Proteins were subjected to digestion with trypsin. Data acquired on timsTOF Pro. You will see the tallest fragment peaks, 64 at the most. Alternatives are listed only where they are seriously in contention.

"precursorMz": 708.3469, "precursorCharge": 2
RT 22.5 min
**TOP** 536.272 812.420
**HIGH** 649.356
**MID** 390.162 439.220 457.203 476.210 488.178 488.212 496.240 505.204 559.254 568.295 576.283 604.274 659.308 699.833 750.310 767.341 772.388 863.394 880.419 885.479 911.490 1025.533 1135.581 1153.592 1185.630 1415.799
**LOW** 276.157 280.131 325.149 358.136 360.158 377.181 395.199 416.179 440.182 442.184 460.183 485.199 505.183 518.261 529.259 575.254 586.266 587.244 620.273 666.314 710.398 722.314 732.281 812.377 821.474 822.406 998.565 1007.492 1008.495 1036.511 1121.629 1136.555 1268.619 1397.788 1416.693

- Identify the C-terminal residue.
  Lysine, i.e. K.

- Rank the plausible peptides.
  FDQNVYLPYEK
How sure: firm

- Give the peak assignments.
  276.16 is y_2 | 358.14 is int. DQN | 377.18 is int. NVY | 439.22 is y_3 | 457.20 is int. DQNV | 488.18 is b_4-NH3 | 505.20 is b_4 | 518.26 is y_4-H2O | 536.27 is y_4 | 568.30 is y_9-H2O++ | 576.28 is a_5 | 586.27 is b_5-H2O | 587.24 is b_5-NH3 | 604.27 is b_5 | 649.36 is y_5 | 699.83 is precursor-NH3++ | 750.31 is b_6-NH3 | 767.34 is b_6 | 812.42 is y_6 | 863.39 is b_7-NH3 | 880.42 is b_7 | 911.49 is y_7 | 1025.53 is y_8 | 1135.58 is y_9-H2O | 1136.56 is y_9-NH3 | 1153.59 is y_9 | 1268.62 is y_10

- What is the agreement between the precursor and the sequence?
  The m/z calculates to 708.3457, so the error is +1.7 ppm.